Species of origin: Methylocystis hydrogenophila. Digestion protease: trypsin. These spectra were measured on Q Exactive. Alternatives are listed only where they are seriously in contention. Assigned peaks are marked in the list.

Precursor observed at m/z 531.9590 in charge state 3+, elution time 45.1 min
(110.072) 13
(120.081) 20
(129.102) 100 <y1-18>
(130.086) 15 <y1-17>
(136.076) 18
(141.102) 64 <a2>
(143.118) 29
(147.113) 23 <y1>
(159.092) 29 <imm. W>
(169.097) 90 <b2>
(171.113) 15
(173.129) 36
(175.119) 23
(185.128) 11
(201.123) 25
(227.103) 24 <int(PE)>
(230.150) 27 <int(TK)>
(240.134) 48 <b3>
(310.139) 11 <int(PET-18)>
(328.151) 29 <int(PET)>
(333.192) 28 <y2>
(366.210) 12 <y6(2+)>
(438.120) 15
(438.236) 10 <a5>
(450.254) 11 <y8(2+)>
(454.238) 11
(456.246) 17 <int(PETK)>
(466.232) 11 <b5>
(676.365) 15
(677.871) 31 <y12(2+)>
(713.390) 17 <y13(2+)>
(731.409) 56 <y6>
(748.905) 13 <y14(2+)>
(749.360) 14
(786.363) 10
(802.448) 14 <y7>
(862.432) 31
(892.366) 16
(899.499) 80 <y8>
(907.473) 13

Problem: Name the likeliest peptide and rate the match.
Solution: PAAPETKPAPSTIWK
Est. probability: 99%

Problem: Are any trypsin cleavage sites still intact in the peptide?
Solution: Zero.

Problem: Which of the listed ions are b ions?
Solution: b2, b3 and b5.

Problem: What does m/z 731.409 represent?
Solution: You are looking at y6 at m/z 731.409, which corresponds to the last 6 residues (PSTIWK), charge 1+.

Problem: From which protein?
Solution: Protein-export membrane protein SecG (secG, A0A3G8M8H8, Methylocystis rosea), residues 319 to 333.